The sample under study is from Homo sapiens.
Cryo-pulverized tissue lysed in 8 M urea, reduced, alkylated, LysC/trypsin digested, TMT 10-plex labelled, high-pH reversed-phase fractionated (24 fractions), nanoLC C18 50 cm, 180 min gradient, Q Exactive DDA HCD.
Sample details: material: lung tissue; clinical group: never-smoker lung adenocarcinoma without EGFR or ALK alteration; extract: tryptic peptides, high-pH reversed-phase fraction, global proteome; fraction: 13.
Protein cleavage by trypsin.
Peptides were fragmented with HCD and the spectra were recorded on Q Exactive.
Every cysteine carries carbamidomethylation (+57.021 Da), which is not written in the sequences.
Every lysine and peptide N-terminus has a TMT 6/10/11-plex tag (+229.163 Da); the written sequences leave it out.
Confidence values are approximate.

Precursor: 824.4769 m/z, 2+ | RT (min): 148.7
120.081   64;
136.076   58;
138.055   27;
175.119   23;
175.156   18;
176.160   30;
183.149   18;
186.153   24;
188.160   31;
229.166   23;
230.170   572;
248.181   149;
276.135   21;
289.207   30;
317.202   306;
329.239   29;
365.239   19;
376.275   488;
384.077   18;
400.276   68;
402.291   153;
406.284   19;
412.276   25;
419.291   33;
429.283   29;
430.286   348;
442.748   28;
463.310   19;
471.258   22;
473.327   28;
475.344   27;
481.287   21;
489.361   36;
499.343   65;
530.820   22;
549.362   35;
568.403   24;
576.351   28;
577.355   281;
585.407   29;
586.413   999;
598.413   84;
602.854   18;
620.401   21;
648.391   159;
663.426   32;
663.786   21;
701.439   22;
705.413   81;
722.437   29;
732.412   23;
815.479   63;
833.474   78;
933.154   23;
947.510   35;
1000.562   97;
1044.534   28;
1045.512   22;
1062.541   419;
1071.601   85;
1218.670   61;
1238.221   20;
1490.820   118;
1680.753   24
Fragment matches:
y1: 376.275
y2: 489.361
y3: 586.413
y4: 701.439
y5: 815.479
y7: 1000.562
y8: 1071.601
y9: 1218.670
b1: 317.202
b2: 430.286
b3: 577.355
b4: 648.391
b5: 705.413
b6: 833.474
b7: 947.510
b8: 1062.541
y3-H2O: 568.403
b2-H2O: 412.276
b8-H2O: 1044.534
b8-NH3: 1045.512
a1: 289.207
a2: 402.291
a3: 549.362
a4: 620.401
int FAG: 276.135
immonium F: 120.081
tag ion: 230.170
ID: SIFAGQNDPLK
Confidence: high, 99%
Mods: only the fixed ones | Elemental formula: C69[13C]8H124N16[15N]2O21 | Theoretical neutral mass: 1646.9398 Da | Mass error: -0.3 ppm | Bond coverage: 10 of 10 | Protein match: Microtubule-associated protein 4 (MAP4, P27816) | Protein positions: 163-173 | Species: Homo sapiens | Cleavage: one end was not made by the enzyme | Residues the ladder does not order: none